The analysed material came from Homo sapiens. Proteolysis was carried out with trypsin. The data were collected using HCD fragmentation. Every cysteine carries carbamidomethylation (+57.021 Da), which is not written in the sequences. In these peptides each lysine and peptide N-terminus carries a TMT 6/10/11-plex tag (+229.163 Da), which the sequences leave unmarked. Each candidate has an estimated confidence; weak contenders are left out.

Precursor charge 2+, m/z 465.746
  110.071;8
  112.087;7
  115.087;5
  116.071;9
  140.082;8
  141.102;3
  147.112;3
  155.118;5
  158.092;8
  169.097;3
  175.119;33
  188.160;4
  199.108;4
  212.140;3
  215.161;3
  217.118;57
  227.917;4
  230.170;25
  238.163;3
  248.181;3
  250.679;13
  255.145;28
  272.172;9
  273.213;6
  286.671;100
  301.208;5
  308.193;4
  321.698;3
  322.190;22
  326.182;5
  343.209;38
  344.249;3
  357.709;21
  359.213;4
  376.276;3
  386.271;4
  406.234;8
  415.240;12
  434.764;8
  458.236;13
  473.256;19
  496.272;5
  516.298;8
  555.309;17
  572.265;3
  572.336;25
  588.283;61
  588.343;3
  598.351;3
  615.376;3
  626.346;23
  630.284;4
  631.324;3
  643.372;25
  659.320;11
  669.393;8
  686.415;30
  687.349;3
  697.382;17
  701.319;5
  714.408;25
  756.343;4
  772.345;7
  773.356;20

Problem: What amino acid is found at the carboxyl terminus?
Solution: Arginine (R)

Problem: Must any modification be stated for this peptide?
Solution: No modifications to list.

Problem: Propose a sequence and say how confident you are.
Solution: AGDDAPR 0.98

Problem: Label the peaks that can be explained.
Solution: 112.087 -> imm R-NH3, 158.092 -> y_1-NH3, 175.119 -> y_1, 230.170 -> intact tag, 255.145 -> y_2-NH3, 272.172 -> y_2, 273.213 -> a_1, 301.208 -> b_1, 326.182 -> y_3-NH3, 343.209 -> y_3, 458.236 -> y_4, 473.256 -> b_3, 588.283 -> b_4, 630.284 -> y_6, 631.324 -> a_5, 659.320 -> b_5

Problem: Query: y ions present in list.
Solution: y1, y2, y3, y4 and y6.

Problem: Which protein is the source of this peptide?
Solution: Actin, cytoplasmic 2 (ACTG1, P63261), residues 22 to 28 (other genes whose proteins hold it: 9).

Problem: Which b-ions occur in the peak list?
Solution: b1, b3, b4 and b5.

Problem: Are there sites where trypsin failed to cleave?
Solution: It has none.